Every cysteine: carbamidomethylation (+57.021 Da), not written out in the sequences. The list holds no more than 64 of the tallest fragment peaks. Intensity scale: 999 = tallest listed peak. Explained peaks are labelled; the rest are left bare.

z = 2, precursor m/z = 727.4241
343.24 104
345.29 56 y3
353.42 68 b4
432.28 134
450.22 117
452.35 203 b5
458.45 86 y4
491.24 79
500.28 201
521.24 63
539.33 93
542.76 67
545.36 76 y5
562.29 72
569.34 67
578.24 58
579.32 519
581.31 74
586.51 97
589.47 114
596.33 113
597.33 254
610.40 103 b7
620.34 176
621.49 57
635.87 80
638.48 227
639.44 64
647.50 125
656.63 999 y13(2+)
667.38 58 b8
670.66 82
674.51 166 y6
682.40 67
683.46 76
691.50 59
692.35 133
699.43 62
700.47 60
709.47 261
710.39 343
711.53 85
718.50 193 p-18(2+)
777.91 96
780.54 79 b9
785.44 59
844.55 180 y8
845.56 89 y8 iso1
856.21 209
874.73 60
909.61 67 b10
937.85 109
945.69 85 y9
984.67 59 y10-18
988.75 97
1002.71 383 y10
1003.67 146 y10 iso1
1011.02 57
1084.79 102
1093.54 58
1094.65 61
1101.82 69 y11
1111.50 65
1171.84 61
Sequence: AAPLVGTGIESIVAR - firm, 99%
Modified residues: none
Molecular formula: C64H112N18O20
Theoretical neutral mass: 1452.8300 Da
Precursor mass error: +2.5 ppm
Matched intensity: 38%
From protein: DNA-directed RNA polymerase subunit beta (rpoB, Q1D7U3)
Residues: 718-732
Protein's organism: Myxococcus xanthus
Measured neutral mass: 1452.834 Da
Peptide ends: one end was not made by the enzyme
Order not fixed by the main ion series: P3-L4, V13-R15

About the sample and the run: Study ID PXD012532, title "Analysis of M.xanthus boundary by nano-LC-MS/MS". Sample source (organism): Myxococcus xanthus DK 1622. Conditions of this sample: strain: DK1622; material: colony cells from interaction zone; medium: CTT agar (1.5%); pairing: wild type with wild type (non-boundary); genotype: wild type. The digesting enzyme was trypsin. MS instrument: LTQ Orbitrap Velos | fragmentation: CID. Expect fragment mass errors of up to 0.5 m/z.